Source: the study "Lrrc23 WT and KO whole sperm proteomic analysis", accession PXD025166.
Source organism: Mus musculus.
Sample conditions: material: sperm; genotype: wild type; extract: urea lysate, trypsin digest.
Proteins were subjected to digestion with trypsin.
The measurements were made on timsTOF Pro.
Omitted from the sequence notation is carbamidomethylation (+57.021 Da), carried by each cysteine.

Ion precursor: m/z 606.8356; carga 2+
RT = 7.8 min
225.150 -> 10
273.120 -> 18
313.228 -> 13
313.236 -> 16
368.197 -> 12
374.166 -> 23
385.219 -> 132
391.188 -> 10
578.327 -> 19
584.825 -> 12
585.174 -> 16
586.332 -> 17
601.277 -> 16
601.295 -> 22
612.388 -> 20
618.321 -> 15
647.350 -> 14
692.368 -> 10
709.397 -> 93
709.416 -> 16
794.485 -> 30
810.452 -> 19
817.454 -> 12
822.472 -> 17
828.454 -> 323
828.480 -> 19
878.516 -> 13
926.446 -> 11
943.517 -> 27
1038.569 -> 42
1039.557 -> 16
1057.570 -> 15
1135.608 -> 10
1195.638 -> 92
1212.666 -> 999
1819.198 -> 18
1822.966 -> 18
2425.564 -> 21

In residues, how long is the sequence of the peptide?
Number of residues: 10.

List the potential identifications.
1. RLDPINLTDR (near certain, 99%)

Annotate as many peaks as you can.
273.120,y2-17
368.197,b3-17
374.166,y3-17
385.219,b3
391.188,y3
578.327,b5-17
601.295,y5-17
618.321,y5
692.368,b6-17
709.397,b6
794.485,a7
810.452,y7-18
822.472,b7
828.454,y7
926.446,y8-17
1038.569,b9
1039.557,y9-17
1212.666,prec

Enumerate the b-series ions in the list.
b3, b6, b7 and b9.